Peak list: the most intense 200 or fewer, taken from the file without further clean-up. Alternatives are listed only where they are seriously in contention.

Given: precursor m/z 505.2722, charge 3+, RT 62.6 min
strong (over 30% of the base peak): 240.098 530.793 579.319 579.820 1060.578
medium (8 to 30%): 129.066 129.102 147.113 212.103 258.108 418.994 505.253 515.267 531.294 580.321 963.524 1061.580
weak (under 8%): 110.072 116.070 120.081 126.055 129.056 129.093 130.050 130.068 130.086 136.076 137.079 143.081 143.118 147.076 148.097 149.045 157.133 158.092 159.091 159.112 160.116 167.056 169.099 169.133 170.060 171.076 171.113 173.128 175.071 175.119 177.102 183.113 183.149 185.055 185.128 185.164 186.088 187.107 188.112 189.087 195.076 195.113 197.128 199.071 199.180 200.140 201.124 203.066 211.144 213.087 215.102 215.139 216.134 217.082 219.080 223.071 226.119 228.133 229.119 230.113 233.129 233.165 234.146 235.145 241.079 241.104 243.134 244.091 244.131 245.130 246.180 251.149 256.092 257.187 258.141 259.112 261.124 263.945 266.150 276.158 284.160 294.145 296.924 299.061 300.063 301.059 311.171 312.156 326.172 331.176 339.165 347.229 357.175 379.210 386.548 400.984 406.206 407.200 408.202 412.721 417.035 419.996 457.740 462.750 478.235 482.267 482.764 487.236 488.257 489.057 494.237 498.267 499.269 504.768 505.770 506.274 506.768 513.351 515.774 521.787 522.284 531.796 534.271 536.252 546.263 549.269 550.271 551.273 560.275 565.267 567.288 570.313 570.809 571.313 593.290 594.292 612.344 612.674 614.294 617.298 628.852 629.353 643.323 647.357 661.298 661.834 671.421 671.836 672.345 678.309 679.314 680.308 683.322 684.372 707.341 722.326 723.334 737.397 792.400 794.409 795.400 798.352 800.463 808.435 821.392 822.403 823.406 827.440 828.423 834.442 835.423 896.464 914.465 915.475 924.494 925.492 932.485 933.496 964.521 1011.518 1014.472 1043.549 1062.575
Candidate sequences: {"EQVPPYERPALSK": "99%"}
Mods: none
Formula: C68H108N18O21
Intensity explained: 57%
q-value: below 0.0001
Measured neutral mass: 1512.795 Da
Residues the ladder does not order: E1-Q2, R8-A10
Labelled peaks:
  579.32 y10²⁺
  579.82 y10²⁺+i
  240.10 b2-H2O
  530.79 y9²⁺
  1060.58 y9
  258.11 b2
  531.29 y9²⁺+i
  1061.58 y9+i
  129.10 y1-H2O
  147.11 y1
  580.32 y10²⁺+2i
  963.52 y8
  136.08 immonium Y
  234.15 y2
  130.09 y1-NH3
  169.13 int. VP-CO
  157.13 int. AL-CO
  339.17 b3-H2O
  241.08 b2-NH3
  570.81 y10-NH3²⁺
  197.13 int. VP
  531.80 y9²⁺+2i
  241.10 b2-H2O+i
  800.46 y7
  570.31 y10-H2O²⁺
  386.55 y10³⁺
  1062.58 y9+2i
  964.52 y8+i
  201.12 y4-NH3²⁺
  546.26 int. PYER
  357.18 b3
  571.31 y10-NH3²⁺+i
  628.85 y11²⁺
  522.28 y9-NH3²⁺
  261.12 int. PY
  521.79 y9-H2O²⁺
  233.13 int. PY-CO
  259.11 b2+i
  629.35 y11²⁺+i
  195.11 int. PP
  185.13 int. AL
  200.14 int. QV-CO
  482.27 y8²⁺
  216.13 y2-H2O
  230.11 a2
  684.37 y12-NH3²⁺
  643.32 int. PPYER
  137.08 immonium Y+i
  169.10 int. PA
  671.42 y6
  1043.55 y9-NH3
  347.23 y3
  228.13 int. QV

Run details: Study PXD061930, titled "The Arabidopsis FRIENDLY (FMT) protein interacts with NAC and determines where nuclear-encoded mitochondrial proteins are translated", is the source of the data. Sample species: Arabidopsis thaliana. Seedlings grown 8 days in liquid medium, labelled 6 h with 100 µM biotin (optionally 1 h cycloheximide pre-treatment); streptavidin purification of biotinylated proteins, on-bead trypsin digestion; EASY-nLC 1000 with Q Exactive Plus. Sample details: material: seedlings; time: 8 days growth, 6 h biotin labelling; medium: liquid medium; extract: streptavidin-purified biotinylated proteins, on-bead trypsin digest. Proteolysis: trypsin. The spectra were recorded on Q Exactive Plus.